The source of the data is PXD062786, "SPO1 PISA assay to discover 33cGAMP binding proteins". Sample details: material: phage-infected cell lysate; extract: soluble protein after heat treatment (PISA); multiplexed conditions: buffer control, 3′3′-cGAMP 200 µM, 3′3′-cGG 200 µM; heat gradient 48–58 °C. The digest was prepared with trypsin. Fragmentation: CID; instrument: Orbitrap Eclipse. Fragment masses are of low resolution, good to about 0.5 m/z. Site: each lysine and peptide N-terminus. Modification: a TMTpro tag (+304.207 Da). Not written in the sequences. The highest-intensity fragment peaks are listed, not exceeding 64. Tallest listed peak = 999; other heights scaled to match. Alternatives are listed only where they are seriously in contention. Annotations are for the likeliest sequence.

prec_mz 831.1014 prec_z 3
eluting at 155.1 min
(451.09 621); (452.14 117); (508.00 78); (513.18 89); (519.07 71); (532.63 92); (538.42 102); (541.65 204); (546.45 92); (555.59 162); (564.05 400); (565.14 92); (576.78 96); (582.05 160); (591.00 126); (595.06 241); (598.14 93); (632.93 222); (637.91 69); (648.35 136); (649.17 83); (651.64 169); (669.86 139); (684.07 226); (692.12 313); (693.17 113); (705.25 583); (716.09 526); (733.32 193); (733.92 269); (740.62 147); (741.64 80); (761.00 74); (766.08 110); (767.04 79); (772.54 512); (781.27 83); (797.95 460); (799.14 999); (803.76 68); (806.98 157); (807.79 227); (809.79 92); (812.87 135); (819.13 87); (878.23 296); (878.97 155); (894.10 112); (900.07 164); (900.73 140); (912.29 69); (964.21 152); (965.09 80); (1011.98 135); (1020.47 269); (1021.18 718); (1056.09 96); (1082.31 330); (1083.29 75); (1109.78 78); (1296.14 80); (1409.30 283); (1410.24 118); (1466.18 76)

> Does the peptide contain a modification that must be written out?
No, there is none to report.

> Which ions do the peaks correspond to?
451.09 y1, 513.18 y6^2+, 541.65 y7^2+, 564.05 y2, 565.14 y2 13C, 582.05 b9-18^2+, 591.00 b9^2+, 598.14 y8^2+, 637.91 b3, 692.12 y3, 693.17 y3 13C, 705.25 b11^2+, 799.14 y12^2+, 806.98 b13^2+, 878.23 y5, 894.10 b6, 900.07 b15^2+, 964.21 b16^2+, 1020.47 y17^2+, 1021.18 b17^2+, 1082.31 y7, 1083.29 y7 13C, 1296.14 b10, 1409.30 b11, 1410.24 b11 13C

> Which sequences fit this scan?
FADNAADTADIGFDAQLK, high

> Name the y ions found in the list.
y1, y2, y3, y5, y6, y7, y8, y12 and y17.

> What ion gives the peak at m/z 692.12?
Ion: y3. m/z: 692.12. Corresponds to the last 3 residues (QLK), charge 1+.

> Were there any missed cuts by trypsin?
No missed sites.

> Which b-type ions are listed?
b3, b6, b9, b10, b11, b13, b15, b16 and b17.